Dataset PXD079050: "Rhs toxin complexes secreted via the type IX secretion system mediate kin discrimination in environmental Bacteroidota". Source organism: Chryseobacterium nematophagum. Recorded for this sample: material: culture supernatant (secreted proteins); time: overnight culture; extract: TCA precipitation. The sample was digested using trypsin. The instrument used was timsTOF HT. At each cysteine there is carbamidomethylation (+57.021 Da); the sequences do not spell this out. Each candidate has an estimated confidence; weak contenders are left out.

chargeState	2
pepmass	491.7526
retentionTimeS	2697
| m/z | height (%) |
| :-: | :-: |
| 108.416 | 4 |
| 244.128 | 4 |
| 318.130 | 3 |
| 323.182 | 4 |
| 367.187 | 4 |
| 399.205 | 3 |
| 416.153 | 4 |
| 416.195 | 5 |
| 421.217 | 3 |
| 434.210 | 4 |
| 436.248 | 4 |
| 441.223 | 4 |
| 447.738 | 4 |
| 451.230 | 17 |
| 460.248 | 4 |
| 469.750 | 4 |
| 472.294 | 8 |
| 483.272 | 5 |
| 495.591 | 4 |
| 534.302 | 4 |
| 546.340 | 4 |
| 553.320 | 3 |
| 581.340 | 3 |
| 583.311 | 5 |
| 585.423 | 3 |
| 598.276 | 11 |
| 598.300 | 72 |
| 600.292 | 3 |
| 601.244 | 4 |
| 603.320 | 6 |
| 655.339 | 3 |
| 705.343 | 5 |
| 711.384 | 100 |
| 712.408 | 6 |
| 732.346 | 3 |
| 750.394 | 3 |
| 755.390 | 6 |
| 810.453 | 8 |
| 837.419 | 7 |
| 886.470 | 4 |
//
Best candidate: GDVLFEFR, 0.98
PTMs: none; Chemical formula: C46H67N11O13; Bonds covered: 4 of 7; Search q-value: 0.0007; Order taken from the database: G1-D2, E6-R8
Peak identities: {"y3": 451.230, "y4": 598.300, "y5": 711.384, "y6": 810.453, "y3-NH3": 434.210, "a3": 244.128}